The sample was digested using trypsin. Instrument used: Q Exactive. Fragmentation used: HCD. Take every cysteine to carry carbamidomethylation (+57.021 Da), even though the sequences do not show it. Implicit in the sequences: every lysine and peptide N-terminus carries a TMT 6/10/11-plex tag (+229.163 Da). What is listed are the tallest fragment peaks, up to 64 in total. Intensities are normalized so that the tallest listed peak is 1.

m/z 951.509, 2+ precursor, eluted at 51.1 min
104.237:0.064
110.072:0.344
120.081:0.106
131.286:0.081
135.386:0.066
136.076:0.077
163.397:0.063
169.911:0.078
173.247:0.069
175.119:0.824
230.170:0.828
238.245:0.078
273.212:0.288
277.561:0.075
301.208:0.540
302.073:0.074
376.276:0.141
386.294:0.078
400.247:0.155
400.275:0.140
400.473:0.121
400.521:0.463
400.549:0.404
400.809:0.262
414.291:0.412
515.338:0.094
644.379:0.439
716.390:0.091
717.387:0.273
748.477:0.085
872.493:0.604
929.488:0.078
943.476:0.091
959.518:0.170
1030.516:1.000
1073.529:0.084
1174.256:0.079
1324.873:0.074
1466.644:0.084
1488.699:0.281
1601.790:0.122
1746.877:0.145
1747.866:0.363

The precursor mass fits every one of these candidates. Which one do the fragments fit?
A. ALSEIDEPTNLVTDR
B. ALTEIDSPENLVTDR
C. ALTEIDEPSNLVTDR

The answer is B.

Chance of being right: 99%
Ion assignments:
175.119 y1
230.170 tag ion
273.212 a1
301.208 b1
386.294 a2
414.291 b2
515.338 b3
644.379 b4
717.387 y6
872.493 b6
943.476 y8
959.518 b7
1030.516 y9
1488.699 y13
1601.790 y14